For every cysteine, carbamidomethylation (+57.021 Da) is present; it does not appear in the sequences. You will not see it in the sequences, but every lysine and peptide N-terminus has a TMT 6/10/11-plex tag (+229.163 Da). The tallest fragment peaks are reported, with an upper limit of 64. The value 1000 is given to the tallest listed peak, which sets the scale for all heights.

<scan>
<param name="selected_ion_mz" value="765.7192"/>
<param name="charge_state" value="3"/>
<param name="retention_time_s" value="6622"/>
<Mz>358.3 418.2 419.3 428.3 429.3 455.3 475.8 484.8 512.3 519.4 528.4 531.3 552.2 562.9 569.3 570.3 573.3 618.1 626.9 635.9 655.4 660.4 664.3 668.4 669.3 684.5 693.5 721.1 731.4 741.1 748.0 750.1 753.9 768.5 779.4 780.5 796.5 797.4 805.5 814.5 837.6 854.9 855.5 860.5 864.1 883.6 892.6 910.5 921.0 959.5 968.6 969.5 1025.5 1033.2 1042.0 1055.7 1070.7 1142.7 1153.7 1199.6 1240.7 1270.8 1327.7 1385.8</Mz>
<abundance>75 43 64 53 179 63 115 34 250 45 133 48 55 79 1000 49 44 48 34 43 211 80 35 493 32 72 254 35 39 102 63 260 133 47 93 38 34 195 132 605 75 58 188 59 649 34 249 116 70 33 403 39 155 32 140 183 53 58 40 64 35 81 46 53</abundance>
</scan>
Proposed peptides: {"QAPELSLSSQDLEVGGNQGH": "99%"}
Modifications: only the fixed ones; Elemental formula: C93[13C]4H156N27[15N]O36; Calculated mass: 2294.1342 Da; Mass error: +0.7 ppm; Share of listed intensity explained: 85%; Backbone bonds with an ion: 17 of 19; Source protein: Isoform DFF35 of DNA fragmentation factor subunit alpha (DFFA, O00273-2); Position in protein: 249-268; Taxon: Homo sapiens; Neutral mass: 2294.136 Da; Residues whose order the peaks leave open: P3-E4, N17-Q18
Fragment ions:
455.3  y(4)
512.3  y(5)
569.3  y(6)
668.4  y(7)
797.4  y(8)
910.5  y(9)
1025.5  y(10)
1153.7  y(11)
1240.7  y(12)
1327.7  y(13)
664.3  y(13)²⁺
721.1  y(14)²⁺
358.3  b(1)
429.3  b(2)
655.4  b(4)
768.5  b(5)
855.5  b(6)
968.6  b(7)
1055.7  b(8)
528.4  b(8)²⁺
1142.7  b(9)
1270.8  b(10)
635.9  b(10)²⁺
1385.8  b(11)
693.5  b(11)²⁺
750.1  b(12)²⁺
814.5  b(13)²⁺
864.1  b(14)²⁺
892.6  b(15)²⁺
921.0  b(16)²⁺
1042.0  b(18)²⁺
1070.7  b(19)²⁺
552.2  y(6)-NH3
779.4  y(8)-H2O
837.6  b(6)-H2O
626.9  b(10)-H2O²⁺
684.5  b(11)-H2O²⁺
741.1  b(12)-H2O²⁺
805.5  b(13)-H2O²⁺
883.6  b(15)-H2O²⁺
1033.2  b(18)-H2O²⁺
570.3  y(6) M+1
669.3  y(7) M+1

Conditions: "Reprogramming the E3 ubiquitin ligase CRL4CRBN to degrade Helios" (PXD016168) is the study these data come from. Sample organism: Homo sapiens. Sample details: run type: fraction series; strain: Jurkat; material: cells; health: T-cell acute lymphoblastic leukemia cell line; time: 4 hours; tmt channels: vehicle (DMSO) x3, ALV1 1 µM, ALV2 1 µM; fraction: 13. Digest: trypsin. Fragmentation was carried out by CID, with Orbitrap Fusion Lumos as the instrument. Expect fragment mass errors of up to 0.5 m/z.